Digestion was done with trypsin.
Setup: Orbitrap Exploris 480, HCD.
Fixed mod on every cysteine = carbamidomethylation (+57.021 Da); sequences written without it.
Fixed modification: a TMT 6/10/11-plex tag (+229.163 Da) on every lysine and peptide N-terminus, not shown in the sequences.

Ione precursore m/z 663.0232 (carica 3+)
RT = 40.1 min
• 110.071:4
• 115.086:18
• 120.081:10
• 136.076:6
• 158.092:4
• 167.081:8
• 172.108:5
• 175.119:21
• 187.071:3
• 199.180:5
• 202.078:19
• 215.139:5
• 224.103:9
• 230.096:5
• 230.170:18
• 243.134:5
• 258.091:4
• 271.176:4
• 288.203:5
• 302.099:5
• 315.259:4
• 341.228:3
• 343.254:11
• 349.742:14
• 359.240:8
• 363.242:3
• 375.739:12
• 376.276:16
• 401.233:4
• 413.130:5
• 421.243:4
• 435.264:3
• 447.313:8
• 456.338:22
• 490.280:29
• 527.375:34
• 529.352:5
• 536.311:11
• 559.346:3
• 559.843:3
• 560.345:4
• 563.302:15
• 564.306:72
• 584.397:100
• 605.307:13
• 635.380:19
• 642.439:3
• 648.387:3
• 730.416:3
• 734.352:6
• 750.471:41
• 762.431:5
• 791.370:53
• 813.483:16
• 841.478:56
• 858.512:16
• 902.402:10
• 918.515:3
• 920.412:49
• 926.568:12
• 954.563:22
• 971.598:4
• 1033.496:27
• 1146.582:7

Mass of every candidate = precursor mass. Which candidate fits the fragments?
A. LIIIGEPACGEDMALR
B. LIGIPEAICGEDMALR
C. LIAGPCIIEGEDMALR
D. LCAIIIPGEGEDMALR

(C)

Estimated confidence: confident
Peak labels: 584.40 (b4), 841.48 (b6), 791.37 (y7), 920.41 (y8), 527.38 (b3), 490.28 (y4), 1033.50 (y9), 456.34 (b2), 954.56 (b7), 175.12 (y1), 230.17 (cleaved tag), 813.48 (a6), 605.31 (y5), 926.57 (a7), 343.25 (b1), 902.40 (y8-H2O), 359.24 (y3), 1146.58 (y10), 734.35 (y6), 243.13 (int(IE)), 288.20 (y2), 302.10 (int(GED)), 230.10 (int(PC-CO)), 215.14 (int(IE-CO)), 315.26 (a1), 271.18 (y2-NH3), 158.09 (y1-NH3), 258.09 (int(PC)), 341.23 (y3-H2O), 187.07 (int(EG))